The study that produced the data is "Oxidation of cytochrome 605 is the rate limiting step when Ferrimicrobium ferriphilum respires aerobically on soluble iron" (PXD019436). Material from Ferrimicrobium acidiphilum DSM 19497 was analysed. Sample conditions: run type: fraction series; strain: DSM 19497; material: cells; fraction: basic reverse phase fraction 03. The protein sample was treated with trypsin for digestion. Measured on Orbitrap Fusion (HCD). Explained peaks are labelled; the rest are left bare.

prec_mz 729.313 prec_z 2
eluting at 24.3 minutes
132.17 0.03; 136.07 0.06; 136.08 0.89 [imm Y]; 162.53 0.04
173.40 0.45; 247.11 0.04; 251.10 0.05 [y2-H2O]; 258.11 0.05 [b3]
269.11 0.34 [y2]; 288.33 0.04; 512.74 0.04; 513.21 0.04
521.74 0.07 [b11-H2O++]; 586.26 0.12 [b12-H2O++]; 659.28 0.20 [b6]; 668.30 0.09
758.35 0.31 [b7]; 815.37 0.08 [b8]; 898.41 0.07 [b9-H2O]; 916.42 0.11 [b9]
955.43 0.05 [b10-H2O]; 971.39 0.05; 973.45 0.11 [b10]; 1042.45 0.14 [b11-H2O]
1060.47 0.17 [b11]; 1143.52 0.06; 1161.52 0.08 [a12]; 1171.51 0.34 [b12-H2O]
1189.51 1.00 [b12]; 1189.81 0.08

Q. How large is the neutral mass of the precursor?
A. M = (m/z − 1.00728) × 2 = 1456.611 Da.

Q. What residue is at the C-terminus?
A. That is serine (S).

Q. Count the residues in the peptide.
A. It contains 14 residues.

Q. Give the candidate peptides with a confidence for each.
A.
* AGETYHVGTGSEYS 99%

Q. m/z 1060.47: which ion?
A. m/z 1060.47 = b11; the first 11 residues (AGETYHVGTGS), charge 1+.

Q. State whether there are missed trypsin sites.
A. Count: 0.